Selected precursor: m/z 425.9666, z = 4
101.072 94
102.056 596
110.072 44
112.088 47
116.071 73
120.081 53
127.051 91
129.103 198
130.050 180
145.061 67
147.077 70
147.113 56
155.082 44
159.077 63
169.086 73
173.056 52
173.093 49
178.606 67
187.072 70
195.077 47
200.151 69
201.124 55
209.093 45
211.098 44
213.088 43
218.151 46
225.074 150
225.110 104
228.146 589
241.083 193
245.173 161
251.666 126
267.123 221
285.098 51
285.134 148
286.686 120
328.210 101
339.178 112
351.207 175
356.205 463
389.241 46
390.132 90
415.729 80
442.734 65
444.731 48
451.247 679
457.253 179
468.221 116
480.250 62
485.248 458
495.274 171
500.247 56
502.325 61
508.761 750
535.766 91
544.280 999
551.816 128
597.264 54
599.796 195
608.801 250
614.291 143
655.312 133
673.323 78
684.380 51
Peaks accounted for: 147.077: y1 +Q, 286.686: y4²⁺ +RRL, 351.207: y5²⁺ +E, 415.729: y6²⁺ +E, 451.247: y7²⁺ +A, 508.761: y8²⁺ +D, 544.280: y9²⁺ +A, 608.801: y10²⁺ +E, 673.323: y11²⁺ +E, 228.146: b2 +RA, 356.205: b3 +Q, 178.606: b3²⁺, 485.248: b4 +E, 614.291: b5 +E, 130.050: y1-NH3, 684.380: y5-NH3, 442.734: y7-NH3²⁺, 500.247: y8-NH3²⁺, 535.766: y9-NH3²⁺, 599.796: y10-H2O²⁺, 339.178: b3-NH3, 468.221: b4-NH3, 597.264: b5-NH3, 200.151: a2, 328.210: a3, 457.253: a4, 159.077: int AD-CO, 187.072: int AD, 101.072: Imm-Q, 102.056: Imm-E, 112.088: Imm-R-NH3
Interpretation: RAQEEADAEERRLQ
Est. probability: 99%
Modifications: none
Chemical formula: C67H113N25O27
Monoisotopic mass: 1699.8238 Da
Precursor error: +7.9 ppm
Explained intensity: 70%
Bond coverage: 10 of 13
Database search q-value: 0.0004
Protein's organism: Mus musculus
Stretches of unproven order: R1-A2, R11-L13

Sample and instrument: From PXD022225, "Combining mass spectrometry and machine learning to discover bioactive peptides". The sample is from Mus musculus. Sample details: material: brain; strain: C57BL/KS; genotype: Lepr db/+; health: lean control; time: age 15 weeks. Digestion: none; peptides measured without protease treatment. Fragmentation = HCD.